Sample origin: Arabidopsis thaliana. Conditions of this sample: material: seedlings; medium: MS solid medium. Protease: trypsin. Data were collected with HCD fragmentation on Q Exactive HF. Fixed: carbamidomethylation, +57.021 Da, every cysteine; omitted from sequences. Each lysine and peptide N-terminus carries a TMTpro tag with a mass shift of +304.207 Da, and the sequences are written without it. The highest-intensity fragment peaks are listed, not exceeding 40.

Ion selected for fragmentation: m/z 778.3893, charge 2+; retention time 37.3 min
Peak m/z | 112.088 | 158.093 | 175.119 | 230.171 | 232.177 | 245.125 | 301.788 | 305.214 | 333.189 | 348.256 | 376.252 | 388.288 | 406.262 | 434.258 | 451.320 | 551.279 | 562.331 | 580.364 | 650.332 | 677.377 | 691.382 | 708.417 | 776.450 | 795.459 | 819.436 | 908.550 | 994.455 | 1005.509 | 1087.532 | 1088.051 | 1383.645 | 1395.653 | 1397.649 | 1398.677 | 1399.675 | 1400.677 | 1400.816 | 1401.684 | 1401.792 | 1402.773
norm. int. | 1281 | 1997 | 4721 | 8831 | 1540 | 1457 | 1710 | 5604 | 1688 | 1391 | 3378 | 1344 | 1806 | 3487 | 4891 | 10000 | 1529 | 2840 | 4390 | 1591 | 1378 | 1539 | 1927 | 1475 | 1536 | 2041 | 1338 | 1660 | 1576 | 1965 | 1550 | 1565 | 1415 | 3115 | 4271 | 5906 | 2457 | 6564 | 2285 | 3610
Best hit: AWEQADTSTSR
Probability correct: 0.99
Mods: only the fixed ones; Precursor error: +2.7 ppm; Share of listed intensity explained: 33%; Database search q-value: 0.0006; Stretches of unproven order: A5-D6, T7-S10
Fragment annotation: Imm-R-17 (112.09) | y1-17 (158.09) | y1 (175.12) | y2-17 (245.13) | whole tag (305.21) | a1 (348.26) | b1 (376.25) | y5 (551.28) | b2 (562.33) | b3 (691.38) | b4 (819.44) | y9 (994.46) | b6 (1005.51)